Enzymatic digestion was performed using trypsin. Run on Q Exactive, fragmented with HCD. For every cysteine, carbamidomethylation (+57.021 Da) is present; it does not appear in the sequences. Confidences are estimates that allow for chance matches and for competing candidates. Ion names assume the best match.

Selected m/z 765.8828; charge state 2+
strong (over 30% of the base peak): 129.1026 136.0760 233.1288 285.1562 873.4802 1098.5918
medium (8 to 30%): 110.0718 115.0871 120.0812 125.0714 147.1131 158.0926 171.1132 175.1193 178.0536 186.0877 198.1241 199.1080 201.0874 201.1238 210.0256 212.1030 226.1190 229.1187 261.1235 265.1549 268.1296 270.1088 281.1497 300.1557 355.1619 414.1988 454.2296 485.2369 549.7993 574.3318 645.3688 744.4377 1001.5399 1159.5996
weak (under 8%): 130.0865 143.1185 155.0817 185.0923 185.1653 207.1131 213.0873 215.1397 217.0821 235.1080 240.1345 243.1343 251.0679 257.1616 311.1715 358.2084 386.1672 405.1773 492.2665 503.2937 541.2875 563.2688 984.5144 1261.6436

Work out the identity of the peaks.
175.1193 is y1 +R, 503.2937 is y4 +TVQ, 574.3318 is y5 +A, 645.3688 is y6 +A, 744.4377 is y7 +V, 873.4802 is y8 +E, 1001.5399 is y9 +Q, 1098.5918 is y10 +P, 549.7993 is y10++, 270.1088 is b3 +GDP, 158.0926 is y1-NH3, 984.5144 is y9-NH3, 492.2665 is y9-H2O++, 541.2875 is y10-NH3++, 300.1557 is internal EVA, 355.1619 is internal PQE, 454.2296 is internal PQEV, 136.0760 is imm. Y

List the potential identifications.
* GDPYPQEVAATVQR: high, 99%

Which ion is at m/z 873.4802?
m/z 873.4802 is identified as y8, representing the last 8 residues (EVAATVQR), charge 1+.

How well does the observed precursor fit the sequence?
The calculated value is m/z 765.8810, and the resulting error is +2.4 ppm.

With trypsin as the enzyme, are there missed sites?
The peptide contains none.